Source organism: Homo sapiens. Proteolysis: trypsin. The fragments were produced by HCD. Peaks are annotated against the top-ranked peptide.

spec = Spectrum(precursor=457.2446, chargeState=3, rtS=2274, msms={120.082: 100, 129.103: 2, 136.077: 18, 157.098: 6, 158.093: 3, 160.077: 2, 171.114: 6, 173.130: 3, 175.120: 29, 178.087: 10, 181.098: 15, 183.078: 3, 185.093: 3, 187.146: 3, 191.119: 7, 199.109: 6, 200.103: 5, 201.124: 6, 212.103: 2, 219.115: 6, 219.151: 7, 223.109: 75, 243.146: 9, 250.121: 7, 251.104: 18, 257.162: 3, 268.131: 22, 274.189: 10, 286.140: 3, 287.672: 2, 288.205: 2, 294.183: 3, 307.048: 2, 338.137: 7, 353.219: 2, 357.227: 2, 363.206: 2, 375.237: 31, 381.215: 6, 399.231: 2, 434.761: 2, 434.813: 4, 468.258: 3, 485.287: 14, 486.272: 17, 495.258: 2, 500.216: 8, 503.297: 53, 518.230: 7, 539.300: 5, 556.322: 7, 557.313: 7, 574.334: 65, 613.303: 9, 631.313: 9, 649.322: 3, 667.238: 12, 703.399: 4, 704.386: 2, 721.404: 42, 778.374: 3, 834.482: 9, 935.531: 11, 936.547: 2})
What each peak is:
- 120.082: immonium F
- 223.109: a2
- 574.334: y5
- 503.297: y4
- 721.404: y6
- 375.237: y3
- 175.120: y1
- 268.131: int(SPT-H2O)
- 136.077: immonium Y
- 251.104: b2
- 486.272: y4-NH3
- 181.098: int(PT-H2O)
- 485.287: y4-H2O
- 935.531: y8
- 274.189: y2
- 243.146: y4-H2O 2+
- 631.313: b6-H2O
- 834.482: y7
- 338.137: b3
- 518.230: b5-H2O
- 556.322: y5-H2O
- 191.119: int(FA-CO)
- 557.313: y5-NH3
- 199.109: int(PT)
- 201.124: int(TV)
- 157.098: int(SP-CO)
- 171.114: int(PT-CO)
- 219.115: int(FA)
- 200.103: int(AQ)
- 703.399: y6-H2O
- 158.093: y1-NH3
- 649.322: b6
- 185.093: int(SP)
- 286.140: int(SPT)
- 173.130: int(TV-CO)
- 257.162: y2-NH3
- 357.227: y3-H2O
- 287.672: y5 2+
First choice: SYSPTLFAQTVR
Assignment confidence: very high, 99%
Modified residues: none
Chemical formula: C62H96N16O19
Calculated mass: 1368.7038 Da
Precursor error: +6.0 ppm
Cleavages seen: 10 of 11
Protein: Ubiquitin conjugation factor E4 A (UBE4A, Q14139)
Protein's organism: Homo sapiens
Observed mass: 1368.712 Da